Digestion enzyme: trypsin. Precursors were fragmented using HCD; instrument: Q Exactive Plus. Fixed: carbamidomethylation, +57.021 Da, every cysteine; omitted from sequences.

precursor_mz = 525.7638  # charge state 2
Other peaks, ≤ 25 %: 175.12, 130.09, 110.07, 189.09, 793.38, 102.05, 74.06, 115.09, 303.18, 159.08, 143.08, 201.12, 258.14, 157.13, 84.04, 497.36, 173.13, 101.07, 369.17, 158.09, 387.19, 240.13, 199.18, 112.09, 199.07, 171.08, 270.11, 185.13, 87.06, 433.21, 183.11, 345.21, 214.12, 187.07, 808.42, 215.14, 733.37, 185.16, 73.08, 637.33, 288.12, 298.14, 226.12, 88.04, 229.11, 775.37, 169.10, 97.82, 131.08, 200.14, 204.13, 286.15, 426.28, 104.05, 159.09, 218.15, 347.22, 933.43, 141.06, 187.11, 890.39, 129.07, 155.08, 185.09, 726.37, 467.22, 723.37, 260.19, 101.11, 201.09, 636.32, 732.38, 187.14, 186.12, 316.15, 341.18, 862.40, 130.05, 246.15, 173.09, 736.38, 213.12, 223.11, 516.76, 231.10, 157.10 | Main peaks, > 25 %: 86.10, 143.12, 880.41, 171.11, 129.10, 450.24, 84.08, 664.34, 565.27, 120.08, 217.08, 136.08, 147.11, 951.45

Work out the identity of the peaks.
175.12 [y(1)], 246.15 [y(2)], 303.18 [y(3)], 450.24 [y(4)], 565.27 [y(5)], 664.34 [y(6)], 793.38 [y(7)], 880.41 [y(8)], 951.45 [y(9)], 171.11 [b(2)], 258.14 [b(3)], 387.19 [b(4)], 158.09 [y(1)-NH3], 286.15 [y(3)-NH3], 433.21 [y(4)-NH3], 775.37 [y(7)-H2O], 862.40 [y(8)-H2O], 467.22 [y(9)-H2O²⁺], 240.13 [b(3)-H2O], 369.17 [b(4)-H2O], 143.12 [a(2)], 516.76 [prec-H2O²⁺], 101.07 [internal-GA-CO], 129.07 [internal-GA], 131.08 [internal-AS-CO], 141.06 [internal-AS-H2O], 159.08 [internal-AS], 189.09 [internal-SE-CO], 199.07 [internal-SE-H2O], 217.08 [internal-SE], 270.11 [internal-ASE-H2O], 288.12 [internal-ASE], 298.14 [internal-SEV-H2O], 316.15 [internal-SEV], 84.04 [Imm-E-H2O], 88.04 [Imm-D], 102.05 [Imm-E], 112.09 [Imm-R-NH3], 120.08 [Imm-F]

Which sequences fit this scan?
{"VASEVDFGAR": "firm, 99%"}